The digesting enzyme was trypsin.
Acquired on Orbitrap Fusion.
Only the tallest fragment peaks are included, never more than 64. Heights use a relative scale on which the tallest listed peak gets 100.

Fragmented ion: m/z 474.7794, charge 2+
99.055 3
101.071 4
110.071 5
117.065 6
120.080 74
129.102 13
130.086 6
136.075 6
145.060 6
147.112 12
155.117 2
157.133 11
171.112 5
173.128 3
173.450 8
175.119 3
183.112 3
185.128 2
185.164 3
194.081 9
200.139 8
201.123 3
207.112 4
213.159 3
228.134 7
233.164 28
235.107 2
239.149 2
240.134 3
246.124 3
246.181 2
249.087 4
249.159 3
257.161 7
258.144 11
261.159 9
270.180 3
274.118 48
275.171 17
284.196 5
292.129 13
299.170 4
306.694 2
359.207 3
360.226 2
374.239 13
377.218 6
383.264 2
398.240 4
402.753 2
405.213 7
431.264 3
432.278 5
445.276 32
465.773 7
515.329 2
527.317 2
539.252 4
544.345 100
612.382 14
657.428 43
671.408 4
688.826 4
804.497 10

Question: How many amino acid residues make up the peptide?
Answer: Residues: 9.

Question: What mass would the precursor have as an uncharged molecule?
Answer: 947.544 Da, from (m/z − 1.00728) × 2.

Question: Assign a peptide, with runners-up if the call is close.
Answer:
#1 GSFIVAVQK [near certain, 99%]

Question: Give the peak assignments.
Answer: {"Imm-Q": 101.071, "a(2)": 117.065, "Imm-F": 120.080, "y(1)-18": 129.102, "y(1)-17": 130.086, "b(2)": 145.060, "y(1)": 147.112, "internal-VA": 171.112, "internal-IV-28": 185.164, "internal-VQ-28": 200.139, "internal-SF-28": 207.112, "internal-IV": 213.159, "internal-VQ": 228.134, "internal-FI-28": 233.164, "internal-SF": 235.107, "y(2)-18": 257.161, "y(2)-17": 258.144, "internal-FI": 261.159, "internal-VAV": 270.180, "b(3)-18": 274.118, "y(2)": 275.171, "internal-IVA": 284.196, "b(3)": 292.129, "internal-AVQ": 299.170, "internal-FIV": 360.226, "y(3)": 374.239, "a(4)": 377.218, "internal-IVAV": 383.264, "internal-VAVQ": 398.240, "y(7)^2+": 402.753, "b(4)": 405.213, "internal-FIVA": 431.264, "y(4)": 445.276, "prec-18^2+": 465.773, "y(5)-17": 527.317, "y(5)": 544.345, "y(6)": 657.428, "y(7)": 804.497}

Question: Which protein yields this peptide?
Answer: SseB family protein (WMQ36_28690, A0ABV1DF29, Enterocloster hominis), residues 168 to 176.

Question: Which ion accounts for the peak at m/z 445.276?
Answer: The identity of the m/z 445.276 peak is y(4): the last 4 residues (AVQK), charge 1+.